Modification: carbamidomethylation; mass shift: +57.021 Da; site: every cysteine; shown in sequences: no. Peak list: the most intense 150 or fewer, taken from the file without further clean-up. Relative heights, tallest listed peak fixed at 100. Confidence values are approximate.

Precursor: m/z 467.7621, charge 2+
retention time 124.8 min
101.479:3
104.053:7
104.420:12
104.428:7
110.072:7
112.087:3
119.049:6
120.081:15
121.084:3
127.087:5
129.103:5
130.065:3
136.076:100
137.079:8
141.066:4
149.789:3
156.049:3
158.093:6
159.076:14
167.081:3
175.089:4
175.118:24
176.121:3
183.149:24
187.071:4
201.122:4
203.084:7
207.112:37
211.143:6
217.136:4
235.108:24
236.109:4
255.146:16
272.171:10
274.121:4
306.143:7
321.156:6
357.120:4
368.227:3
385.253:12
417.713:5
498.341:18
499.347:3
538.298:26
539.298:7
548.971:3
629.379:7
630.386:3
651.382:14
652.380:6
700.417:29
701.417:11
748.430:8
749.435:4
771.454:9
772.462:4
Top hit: YAAMILPR [99%]
Molecular formula: C43H71N11O10S
Calculated monoisotopic mass: 933.5106 Da
Precursor error: -1.0 ppm
Backbone bonds with an ion: 7 of 7
Protein's organism: Bordetella bronchiseptica
Observed mass: 933.510 Da
Order not fixed by the main ion series: none
Peaks accounted for:
- y1+, 175.12
- y2+, 272.17
- y3+, 385.25
- y4+, 498.34
- y5+, 629.38
- y6+, 700.42
- y7+, 771.45
- b2+, 235.11
- b3+, 306.14
- y1-NH3+, 158.09
- y2-NH3+, 255.15
- y3-NH3+, 368.23
- a2+, 207.11
- internal-AM-CO, 175.09
- internal-LP-CO, 183.15
- internal-AM, 203.08
- internal-LP, 211.14
- internal-AAM, 274.12
- Imm-M, 104.05
- Imm-R-NH3, 112.09
- Imm-Y, 136.08
- Imm-Y isotope, 137.08
- y1+ isotope, 176.12
- b2+ isotope, 236.11
- y4+ isotope, 499.35
- y5+ isotope, 630.39
- y6+ isotope, 701.42
- y7+ isotope, 772.46

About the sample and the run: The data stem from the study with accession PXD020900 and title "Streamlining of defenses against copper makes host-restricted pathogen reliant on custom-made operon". The sample comes from Bordetella bronchiseptica. Conditions of this sample: material: cells; medium: Stainer-Scholte medium. Protein digestion was performed with trypsin. Data acquired on Q Exactive.